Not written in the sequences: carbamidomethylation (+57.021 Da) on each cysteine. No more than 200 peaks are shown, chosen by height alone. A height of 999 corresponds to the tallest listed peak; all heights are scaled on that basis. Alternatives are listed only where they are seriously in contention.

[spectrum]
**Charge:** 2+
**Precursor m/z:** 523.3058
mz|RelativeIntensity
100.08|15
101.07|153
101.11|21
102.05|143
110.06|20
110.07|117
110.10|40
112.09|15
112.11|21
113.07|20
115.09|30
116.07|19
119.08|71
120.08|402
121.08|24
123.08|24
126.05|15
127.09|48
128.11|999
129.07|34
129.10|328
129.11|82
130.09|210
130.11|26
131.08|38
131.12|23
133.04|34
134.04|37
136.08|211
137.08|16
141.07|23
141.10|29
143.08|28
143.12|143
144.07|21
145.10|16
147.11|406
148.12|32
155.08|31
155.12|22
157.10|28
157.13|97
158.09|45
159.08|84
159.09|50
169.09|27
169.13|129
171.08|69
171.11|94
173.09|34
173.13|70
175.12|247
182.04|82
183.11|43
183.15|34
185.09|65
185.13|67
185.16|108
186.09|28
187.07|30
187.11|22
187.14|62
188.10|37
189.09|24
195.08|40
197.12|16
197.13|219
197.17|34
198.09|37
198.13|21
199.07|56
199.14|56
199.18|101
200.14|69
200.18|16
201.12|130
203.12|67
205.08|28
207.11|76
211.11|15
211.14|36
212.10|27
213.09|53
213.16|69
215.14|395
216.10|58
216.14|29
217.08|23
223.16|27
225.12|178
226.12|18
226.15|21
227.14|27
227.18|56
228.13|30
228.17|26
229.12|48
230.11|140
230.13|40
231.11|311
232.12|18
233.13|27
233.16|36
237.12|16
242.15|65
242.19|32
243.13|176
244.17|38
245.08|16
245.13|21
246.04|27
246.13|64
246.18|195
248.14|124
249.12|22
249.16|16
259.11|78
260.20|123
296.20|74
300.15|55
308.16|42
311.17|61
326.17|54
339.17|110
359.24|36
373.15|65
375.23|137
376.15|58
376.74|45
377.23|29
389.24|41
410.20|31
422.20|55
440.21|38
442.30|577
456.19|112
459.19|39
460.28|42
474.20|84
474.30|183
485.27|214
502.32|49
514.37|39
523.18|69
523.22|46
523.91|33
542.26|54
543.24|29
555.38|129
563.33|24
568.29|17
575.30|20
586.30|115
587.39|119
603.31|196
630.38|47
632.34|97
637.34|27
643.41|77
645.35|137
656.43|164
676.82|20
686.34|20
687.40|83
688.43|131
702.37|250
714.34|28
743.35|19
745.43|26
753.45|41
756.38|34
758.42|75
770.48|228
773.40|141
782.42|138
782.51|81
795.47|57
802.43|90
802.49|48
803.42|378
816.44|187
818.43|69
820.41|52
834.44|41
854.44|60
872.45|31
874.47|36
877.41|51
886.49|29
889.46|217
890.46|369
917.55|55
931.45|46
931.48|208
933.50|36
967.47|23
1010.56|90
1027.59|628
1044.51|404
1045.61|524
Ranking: {"QFNTLPVVK": 0.99}
Modified residues: none; Elemental formula: C49H80N12O13; Precursor error: +0.3 ppm; Backbone bonds with an ion: 7 of 8; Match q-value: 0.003; Observed mass: 1044.597 Da
Identified fragments:
a1+ 101.07
imm(K) 101.11
imm(F) 120.08
imm(F) M+1 121.08
y1-H2O+ 129.10
y1-NH3+ 130.09
y1-H2O+ M+1 130.11
y1+ 147.11
y1+ M+1 148.12
y2-H2O+ 228.17
y2+ 246.18
a2+ 248.14
b2-NH3+ 259.11
internal-PVV 296.20
b3-NH3+ 373.15
y7-H2O++ 376.74
y7-NH3++ 377.23
y4+ 442.30
b4-NH3+ 474.20
y5+ 555.38
b5-H2O+ 586.30
y6+ 656.43
y7-NH3+ 753.45
y7+ 770.48
b7-H2O+ 782.42
y8+ 917.55
prec+ 1045.61

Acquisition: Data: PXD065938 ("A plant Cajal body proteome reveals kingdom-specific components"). The sample comes from Nicotiana benthamiana. The sample: material: leaf nuclear fractions and isolated Cajal bodies; extract: fluorescence-activated sorted nuclei and particles, crosslink reversed; method: label-free, Orbitrap Exploris 480, top20 HCD; pooled peak list. Digestion of the proteins employed trypsin. Fragment m/z values are singly charged equivalents where a charge could be assigned, and as recorded otherwise.